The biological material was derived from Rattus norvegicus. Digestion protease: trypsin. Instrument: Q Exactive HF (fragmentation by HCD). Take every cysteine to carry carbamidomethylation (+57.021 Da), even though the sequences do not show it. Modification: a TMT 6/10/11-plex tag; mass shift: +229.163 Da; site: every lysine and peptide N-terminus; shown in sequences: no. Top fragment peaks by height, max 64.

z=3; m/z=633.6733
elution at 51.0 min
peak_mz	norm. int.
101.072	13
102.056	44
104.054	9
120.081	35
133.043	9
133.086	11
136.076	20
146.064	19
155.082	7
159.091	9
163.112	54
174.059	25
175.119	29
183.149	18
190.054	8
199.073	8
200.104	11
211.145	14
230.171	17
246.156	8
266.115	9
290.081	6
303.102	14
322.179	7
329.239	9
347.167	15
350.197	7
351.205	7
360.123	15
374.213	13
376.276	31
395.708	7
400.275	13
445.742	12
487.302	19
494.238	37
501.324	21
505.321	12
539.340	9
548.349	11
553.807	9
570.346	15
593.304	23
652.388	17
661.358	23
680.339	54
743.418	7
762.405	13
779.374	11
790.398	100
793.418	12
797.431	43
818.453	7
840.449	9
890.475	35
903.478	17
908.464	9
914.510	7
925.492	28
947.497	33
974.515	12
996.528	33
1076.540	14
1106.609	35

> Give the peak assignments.
y1+ = 175.119 | y2+ = 246.156 | y3+ = 374.213 | y4+ = 487.302 | y6+ = 797.431 | y7+ = 925.492 | y8+ = 996.528 | b2+ = 400.275 | b3+ = 501.324 | b4+ = 661.358 | b5+ = 790.398 | b6+ = 903.478 | b7+ = 974.515 | y7-NH3+ = 908.464 | a5+ = 762.405 | imm. Q = 101.072 | imm. E = 102.056 | imm. F = 120.081 | imm. C(cam) = 133.043 | imm. Y = 136.076 | intact tag = 230.171

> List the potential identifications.
- AVTCEIAQYFLQAR (high)

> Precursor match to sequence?
The error is +3.0 ppm, given a calculated m/z of 633.6714.